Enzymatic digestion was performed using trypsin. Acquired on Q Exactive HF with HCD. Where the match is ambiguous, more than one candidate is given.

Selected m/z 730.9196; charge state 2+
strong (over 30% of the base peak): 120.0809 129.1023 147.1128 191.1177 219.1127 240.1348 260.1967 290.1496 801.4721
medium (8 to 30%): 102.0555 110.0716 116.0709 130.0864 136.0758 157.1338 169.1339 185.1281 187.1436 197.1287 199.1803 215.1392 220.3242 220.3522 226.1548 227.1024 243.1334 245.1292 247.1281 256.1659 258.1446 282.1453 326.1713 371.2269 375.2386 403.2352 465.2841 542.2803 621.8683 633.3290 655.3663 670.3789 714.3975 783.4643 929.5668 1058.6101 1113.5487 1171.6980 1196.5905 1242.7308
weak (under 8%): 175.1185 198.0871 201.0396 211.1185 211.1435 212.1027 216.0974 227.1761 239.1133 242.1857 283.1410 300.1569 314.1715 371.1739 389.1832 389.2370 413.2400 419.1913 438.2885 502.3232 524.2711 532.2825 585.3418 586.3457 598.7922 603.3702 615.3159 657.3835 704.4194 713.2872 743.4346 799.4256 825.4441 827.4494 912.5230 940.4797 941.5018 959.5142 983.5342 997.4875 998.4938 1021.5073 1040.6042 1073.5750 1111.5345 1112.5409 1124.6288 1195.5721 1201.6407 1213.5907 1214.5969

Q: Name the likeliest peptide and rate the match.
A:
1. FAALEKPTTLELK | high, 99%

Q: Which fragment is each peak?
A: 147.1128: y1 +K, 260.1967: y2 +L, 389.2370: y3 +E, 502.3232: y4 +L, 603.3702: y5 +T, 704.4194: y6 +T, 801.4721: y7 +P, 929.5668: y8 +K, 465.2841: y8^2, 1058.6101: y9 +E, 1171.6980: y10 +L, 586.3457: y10^2, 1242.7308: y11 +A, 621.8683: y11^2, 657.3835: y12^2 +A, 219.1127: b2 +FA, 290.1496: b3 +A, 403.2352: b4 +L, 959.5142: b9, 1201.6407: b11 +LE, 129.1023: y1-18, 130.0864: y1-17, 242.1857: y2-18, 371.2269: y3-18, 783.4643: y7-18, 1040.6042: y9-18, 941.5018: b9-18, 191.1177: a2, 375.2386: a4, 157.1338: internal AL-28, 185.1281: internal AL, 187.1436: internal TL-28, 197.1287: internal TL-18, 215.1392: internal TL, 226.1548: internal KP, 240.1348: internal EK-18, 243.1334: internal LE, 256.1659: internal AAL, 258.1446: internal EK, 282.1453: internal PTT-18, 300.1569: internal PTT, 314.1715: internal ALE, 413.2400: internal PTTL, 542.2803: internal PTTLE, 655.3663: internal PTTLEL, 102.0555: E immonium, 120.0809: F immonium

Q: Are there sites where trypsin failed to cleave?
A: No.

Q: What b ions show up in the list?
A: b2, b3, b4, b9 and b11.

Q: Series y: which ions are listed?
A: y1, y2, y3, y4, y5, y6, y7, y8, y9, y10, y11 and y12.